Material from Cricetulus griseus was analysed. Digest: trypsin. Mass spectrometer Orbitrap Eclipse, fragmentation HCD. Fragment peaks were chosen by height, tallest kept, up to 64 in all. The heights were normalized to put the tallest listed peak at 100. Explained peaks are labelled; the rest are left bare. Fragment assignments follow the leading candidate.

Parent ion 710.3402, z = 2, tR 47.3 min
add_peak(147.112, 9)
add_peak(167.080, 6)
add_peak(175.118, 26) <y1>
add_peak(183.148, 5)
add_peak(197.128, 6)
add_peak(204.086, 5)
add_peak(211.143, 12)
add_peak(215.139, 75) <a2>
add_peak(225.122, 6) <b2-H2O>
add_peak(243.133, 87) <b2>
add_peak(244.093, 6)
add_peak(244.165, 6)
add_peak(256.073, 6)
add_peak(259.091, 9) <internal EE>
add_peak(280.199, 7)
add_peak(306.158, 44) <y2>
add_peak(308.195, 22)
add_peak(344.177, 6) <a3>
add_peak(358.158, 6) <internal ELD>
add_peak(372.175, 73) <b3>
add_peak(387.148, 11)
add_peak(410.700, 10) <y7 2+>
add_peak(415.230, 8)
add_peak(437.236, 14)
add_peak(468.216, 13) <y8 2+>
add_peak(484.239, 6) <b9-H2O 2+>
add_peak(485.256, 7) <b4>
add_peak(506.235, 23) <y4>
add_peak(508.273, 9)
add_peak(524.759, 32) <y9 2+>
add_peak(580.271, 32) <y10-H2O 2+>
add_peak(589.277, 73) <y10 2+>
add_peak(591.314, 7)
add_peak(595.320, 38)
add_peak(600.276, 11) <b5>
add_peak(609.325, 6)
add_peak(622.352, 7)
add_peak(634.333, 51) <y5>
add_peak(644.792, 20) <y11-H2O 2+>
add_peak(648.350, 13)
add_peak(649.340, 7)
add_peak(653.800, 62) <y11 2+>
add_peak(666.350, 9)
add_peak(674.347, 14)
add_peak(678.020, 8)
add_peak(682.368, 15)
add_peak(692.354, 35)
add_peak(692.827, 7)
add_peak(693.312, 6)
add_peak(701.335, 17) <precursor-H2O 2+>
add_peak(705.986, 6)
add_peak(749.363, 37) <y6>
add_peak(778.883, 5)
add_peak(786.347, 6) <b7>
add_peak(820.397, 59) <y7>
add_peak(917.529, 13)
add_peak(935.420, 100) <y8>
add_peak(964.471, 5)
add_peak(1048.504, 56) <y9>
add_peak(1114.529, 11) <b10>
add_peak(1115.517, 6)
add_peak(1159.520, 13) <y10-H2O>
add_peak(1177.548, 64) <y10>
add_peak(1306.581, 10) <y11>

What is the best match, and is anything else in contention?
1. LEELDADKAEMR | 99%

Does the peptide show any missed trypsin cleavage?
Count: 1. Location: after K8.

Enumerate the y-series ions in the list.
y1, y2, y4, y5, y6, y7, y8, y9, y10 and y11.

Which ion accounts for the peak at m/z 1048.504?
The identity of the m/z 1048.504 peak is y9: the last 9 residues (LDADKAEMR), charge 1+.

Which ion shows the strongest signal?
m/z 935.420 corresponds to y8, i.e. the last 8 residues (DADKAEMR), charge 1+.